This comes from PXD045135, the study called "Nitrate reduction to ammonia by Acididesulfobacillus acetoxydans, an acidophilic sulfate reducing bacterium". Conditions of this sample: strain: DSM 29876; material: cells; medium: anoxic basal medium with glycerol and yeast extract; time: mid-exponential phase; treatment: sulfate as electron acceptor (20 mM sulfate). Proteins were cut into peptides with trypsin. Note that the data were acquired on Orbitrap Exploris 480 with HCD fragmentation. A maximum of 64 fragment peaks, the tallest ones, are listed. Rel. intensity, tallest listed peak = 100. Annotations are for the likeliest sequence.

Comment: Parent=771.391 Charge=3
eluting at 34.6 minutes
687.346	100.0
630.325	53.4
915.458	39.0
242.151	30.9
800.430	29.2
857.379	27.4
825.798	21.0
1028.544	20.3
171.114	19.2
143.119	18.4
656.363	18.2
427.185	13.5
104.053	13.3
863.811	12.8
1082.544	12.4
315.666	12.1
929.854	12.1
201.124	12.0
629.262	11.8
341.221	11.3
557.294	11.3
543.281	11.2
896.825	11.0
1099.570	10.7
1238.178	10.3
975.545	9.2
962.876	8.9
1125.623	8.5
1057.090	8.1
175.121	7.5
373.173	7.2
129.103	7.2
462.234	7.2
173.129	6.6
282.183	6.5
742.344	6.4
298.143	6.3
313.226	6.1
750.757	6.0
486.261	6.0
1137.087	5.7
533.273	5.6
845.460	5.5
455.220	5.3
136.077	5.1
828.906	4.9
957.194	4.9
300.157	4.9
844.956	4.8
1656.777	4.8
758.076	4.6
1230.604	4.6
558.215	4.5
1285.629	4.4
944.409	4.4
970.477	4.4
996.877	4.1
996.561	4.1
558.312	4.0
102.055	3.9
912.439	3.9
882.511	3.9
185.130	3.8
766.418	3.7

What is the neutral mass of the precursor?
2311.151 Da, the result of (m/z minus 1.00728) times 3.

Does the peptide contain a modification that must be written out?
No.

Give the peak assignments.
y1 at 175.121; y4 at 462.234; y5 at 533.273; y6 at 630.325; y6++ at 315.666; y7 at 687.346; y8 at 800.430; y9 at 915.458; y10 at 1028.544; y11 at 1099.570; y16++ at 828.906; b2 at 171.114; b3 at 242.151; b4 at 341.221; b6 at 543.281; b7 at 656.363; b11 at 1082.544; a2 at 143.119; a4 at 313.226; int AL at 185.130; int IPA at 282.183; int PAE at 298.143; int ALD at 300.157; int AVSD at 373.173; int PAEE at 427.185; int PAEEMA at 629.262; imm E at 102.055; imm M at 104.053

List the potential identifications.
- AVAVSDIPAEEMALDIGPASAER - very strong

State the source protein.
Phosphoglycerate kinase (pgk, A0A8S0WDY2), residues 283 to 305.

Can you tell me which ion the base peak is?
Peak at m/z 687.346, assigned y7: the last 7 residues (GPASAER), charge 1+.